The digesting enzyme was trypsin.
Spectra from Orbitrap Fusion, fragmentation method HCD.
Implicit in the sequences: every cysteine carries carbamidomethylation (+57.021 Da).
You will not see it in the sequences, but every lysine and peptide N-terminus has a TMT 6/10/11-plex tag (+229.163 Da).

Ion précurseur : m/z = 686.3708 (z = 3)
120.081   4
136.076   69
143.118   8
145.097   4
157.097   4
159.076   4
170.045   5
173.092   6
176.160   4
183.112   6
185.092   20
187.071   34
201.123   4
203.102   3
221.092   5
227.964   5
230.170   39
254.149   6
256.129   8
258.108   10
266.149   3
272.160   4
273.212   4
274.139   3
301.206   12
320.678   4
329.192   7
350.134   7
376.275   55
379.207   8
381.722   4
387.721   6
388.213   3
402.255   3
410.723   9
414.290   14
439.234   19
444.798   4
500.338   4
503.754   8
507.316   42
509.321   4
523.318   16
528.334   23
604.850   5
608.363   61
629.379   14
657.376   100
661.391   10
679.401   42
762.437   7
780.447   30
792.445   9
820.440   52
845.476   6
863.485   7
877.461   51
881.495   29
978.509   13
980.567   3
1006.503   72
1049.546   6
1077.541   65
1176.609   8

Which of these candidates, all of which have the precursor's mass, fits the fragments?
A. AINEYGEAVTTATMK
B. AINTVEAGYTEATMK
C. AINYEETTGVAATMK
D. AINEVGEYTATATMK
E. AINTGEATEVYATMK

(A)
Compare the matched b and y ions: 16 for A, 8 for B, 8 for C, 9 for D and 8 for E.

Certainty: almost certain
Fragment matches: 376.275 [y1]; 507.316 [y2]; 608.363 [y3]; 679.401 [y4]; 780.447 [y5]; 881.495 [y6]; 980.567 [y7]; 301.206 [b1]; 414.290 [b2]; 528.334 [b3]; 657.376 [b4]; 820.440 [b5]; 877.461 [b6]; 1006.503 [b7]; 1077.541 [b8]; 1176.609 [b9]; 661.391 [y4-H2O]; 762.437 [y5-H2O]; 381.722 [y5-H2O++]; 863.485 [y6-H2O]; 273.212 [a1]; 500.338 [a3]; 629.379 [a4]; 792.445 [a5]; 978.509 [a7]; 1049.546 [a8]; 145.097 [internal TA-CO]; 159.076 [internal GE-CO]; 173.092 [internal TA]; 183.112 [internal VT-H2O]; 185.092 [internal TT-H2O]; 187.071 [internal GE]; 201.123 [internal VT]; 203.102 [internal TT]; 221.092 [internal YG]; 254.149 [internal AVT-H2O]; 256.129 [internal TTA-H2O]; 258.108 [internal GEA]; 272.160 [internal AVT]; 274.139 [internal TTA]; 350.134 [internal EYG]; 136.076 [immonium Y]; 230.170 [tag ion]